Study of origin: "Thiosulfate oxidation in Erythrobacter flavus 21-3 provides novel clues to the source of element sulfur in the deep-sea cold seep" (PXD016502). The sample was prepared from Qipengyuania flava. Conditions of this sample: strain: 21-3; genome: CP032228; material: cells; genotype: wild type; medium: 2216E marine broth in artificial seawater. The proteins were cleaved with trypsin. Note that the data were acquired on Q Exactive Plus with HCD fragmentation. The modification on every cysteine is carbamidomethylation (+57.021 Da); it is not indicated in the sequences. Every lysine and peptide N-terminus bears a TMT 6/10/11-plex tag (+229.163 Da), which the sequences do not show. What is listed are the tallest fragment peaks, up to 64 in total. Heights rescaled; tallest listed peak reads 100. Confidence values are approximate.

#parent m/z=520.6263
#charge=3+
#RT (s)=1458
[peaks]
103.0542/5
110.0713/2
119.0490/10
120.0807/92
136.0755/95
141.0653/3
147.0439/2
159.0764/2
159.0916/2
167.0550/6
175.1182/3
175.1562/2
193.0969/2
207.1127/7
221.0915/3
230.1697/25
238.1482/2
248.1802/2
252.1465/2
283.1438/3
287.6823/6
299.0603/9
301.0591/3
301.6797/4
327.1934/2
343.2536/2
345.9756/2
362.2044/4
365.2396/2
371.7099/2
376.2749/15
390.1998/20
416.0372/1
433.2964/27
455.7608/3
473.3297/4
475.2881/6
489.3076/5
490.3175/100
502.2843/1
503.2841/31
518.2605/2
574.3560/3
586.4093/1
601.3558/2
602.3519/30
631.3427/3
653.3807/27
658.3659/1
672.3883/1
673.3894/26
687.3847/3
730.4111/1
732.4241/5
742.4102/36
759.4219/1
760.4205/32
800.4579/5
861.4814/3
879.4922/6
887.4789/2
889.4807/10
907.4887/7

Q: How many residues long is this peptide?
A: It has 10 residues.

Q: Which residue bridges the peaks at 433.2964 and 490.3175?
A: With a residue mass of 57.0215, glycine (G) matches the gap of 57.0211.

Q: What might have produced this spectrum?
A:
- CLVASFYGGK [0.99]

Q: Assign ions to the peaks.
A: 120.0807 immonium F; 136.0755 immonium Y; 141.0653 internal AS-H2O; 159.0764 internal AS; 193.0969 internal YG-CO; 221.0915 internal YG; 230.1697 cleaved tag; 327.1934 y4^2; 362.2044 a1; 376.2749 y1; 390.1998 b1; 433.2964 y2; 475.2881 a2; 490.3175 y3; 503.2841 b2; 574.3560 a3; 602.3519 b3; 653.3807 y4; 673.3894 b4; 732.4241 a5; 742.4102 b5-H2O; 760.4205 b5; 879.4922 a6; 887.4789 y6; 889.4807 b6-H2O; 907.4887 b6